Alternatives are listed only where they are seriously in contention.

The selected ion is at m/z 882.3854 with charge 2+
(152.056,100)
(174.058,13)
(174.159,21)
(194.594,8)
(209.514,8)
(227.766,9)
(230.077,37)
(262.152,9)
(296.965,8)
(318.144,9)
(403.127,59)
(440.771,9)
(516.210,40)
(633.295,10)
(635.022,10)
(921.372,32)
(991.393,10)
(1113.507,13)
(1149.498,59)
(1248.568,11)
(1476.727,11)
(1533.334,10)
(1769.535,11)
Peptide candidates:
1) (ac)-MDNLVDIDEDGTQEK (90%)
Elemental formula: C71H114N18O32S
Explained intensity: 49%
Bond coverage: 5 of 14
Protein match: Mediator of RNA polymerase II transcription subunit 18 (mdt-18, Q966M5)
Observed mass: 1762.756 Da
Stretches of unproven order: D2-N3, D6-I7, D8-K15
Assignments:
(152.056,100) (unknown)
(174.058,13) (b1)
(174.159,21) (unknown)
(194.594,8) (unknown)
(209.514,8) (unknown)
(227.766,9) (unknown)
(230.077,37) (DN internal)
(262.152,9) (unknown)
(296.965,8) (unknown)
(318.144,9) (unknown)
(403.127,59) (b3)
(440.771,9) (unknown)
(516.210,40) (b4)
(633.295,10) (unknown)
(635.022,10) (unknown)
(921.372,32) (y8)
(991.393,10) (unknown)
(1113.507,13) (unknown)
(1149.498,59) (y10)
(1248.568,11) (y11)
(1476.727,11) (unknown)
(1533.334,10) (unknown)
(1769.535,11) (unknown)

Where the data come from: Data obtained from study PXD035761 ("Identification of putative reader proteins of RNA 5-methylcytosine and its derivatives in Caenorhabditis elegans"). This one is from Caenorhabditis elegans. Conditions of this sample: material: whole worm lysate, RNA bait pulldown; time: gravid adult; medium: NGM plates with E. coli HB101. The digest was prepared with trypsin. Instrument of acquisition: Q Exactive. Note that fragments of known charge are reported as if singly charged.